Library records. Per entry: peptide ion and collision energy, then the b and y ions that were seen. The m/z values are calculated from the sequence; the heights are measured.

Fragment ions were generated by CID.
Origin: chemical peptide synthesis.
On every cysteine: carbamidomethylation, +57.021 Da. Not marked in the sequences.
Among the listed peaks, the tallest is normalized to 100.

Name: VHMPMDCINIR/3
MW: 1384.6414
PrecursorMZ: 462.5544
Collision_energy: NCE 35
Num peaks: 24
175.119 3 y1
201.627 4 y3++
237.135 3 b2
258.169 5 y4++
288.203 9 y2
298.638 2 b5++
338.184 22 y5++
356.151 26 b6++
368.175 3 b3
395.697 19 y6++
402.246 100 y3
436.167 53 b7++
492.709 29 b8++
509.744 2 y8++
515.330 53 y4
549.730 11 b9++
575.264 3 y9++
596.268 11 b5
606.272 6 b10++
643.794 2 y10++
675.361 13 y5
711.295 15 b6
790.388 5 y6
871.326 12 b7

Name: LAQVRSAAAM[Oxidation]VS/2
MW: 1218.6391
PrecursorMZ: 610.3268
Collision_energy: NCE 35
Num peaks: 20
205.118 2 y2
313.187 2 b3
352.154 7 y3
412.255 2 b4
423.191 7 y4
434.754 2 b9++
494.228 13 y5
508.271 47 b10++
518.266 3 y10++
557.805 100 b11++
565.265 2 y6
568.357 6 b5
652.297 3 y7
655.389 2 b6
726.426 15 b7
797.463 19 b8
808.398 4 y8
868.500 18 b9
907.467 3 y9
1015.535 15 b10

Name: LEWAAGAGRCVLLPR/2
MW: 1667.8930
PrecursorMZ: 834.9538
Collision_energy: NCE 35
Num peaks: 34
272.172 6 y2
385.256 3 y3
429.213 2 b3
457.274 2 y7++
485.784 1 y8++
498.340 4 y4
500.250 3 b4
521.303 2 y9++
536.753 1 b10++
549.814 1 y10++
571.287 3 b5
585.332 2 y11++
586.287 2 b11++
597.408 3 y5
620.851 3 y12++
628.309 3 b6
642.830 3 b12++
699.346 4 b7
713.890 100 y13++
747.898 2 b14++
756.367 4 b8
757.439 9 y6
778.412 5 y14++
912.469 4 b9
913.540 2 y7
970.561 2 y8
1041.599 1 y9
1072.499 2 b10
1098.620 3 y10
1169.657 1 y11
1171.568 5 b11
1284.652 9 b12
1397.736 24 b13
1494.789 4 b14

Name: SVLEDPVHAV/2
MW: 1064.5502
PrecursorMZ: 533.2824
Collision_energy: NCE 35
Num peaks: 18
187.108 18 b2
300.192 15 b3
326.182 5 y3
383.690 2 y7++
425.251 2 y4
429.234 15 b4
439.224 2 b8++
440.232 100 y8++
474.743 34 b9++
489.766 2 y9++
522.303 25 y5
544.261 10 b5
637.330 37 y6
740.383 3 b7
766.373 38 y7
877.441 2 b8
879.457 71 y8
948.479 2 b9

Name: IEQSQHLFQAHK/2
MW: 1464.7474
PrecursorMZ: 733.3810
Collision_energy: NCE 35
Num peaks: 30
243.134 9 b2
284.172 13 y2
355.209 17 y3
362.175 1 b6++
371.193 11 b3
372.214 1 y6++
440.743 12 y7++
458.225 9 b4
483.267 26 y4
492.251 1 b8++
504.772 4 y8++
548.288 10 y9++
556.280 2 b9++
586.283 20 b5
591.799 6 b10++
612.318 100 y10++
630.336 78 y5
660.328 96 b11++
676.839 22 y11++
723.342 68 b6
743.420 33 y6
836.426 63 b7
880.479 85 y7
983.495 40 b8
1008.537 16 y8
1095.569 44 y9
1111.553 40 b9
1182.590 89 b10
1223.628 59 y10
1319.649 16 b11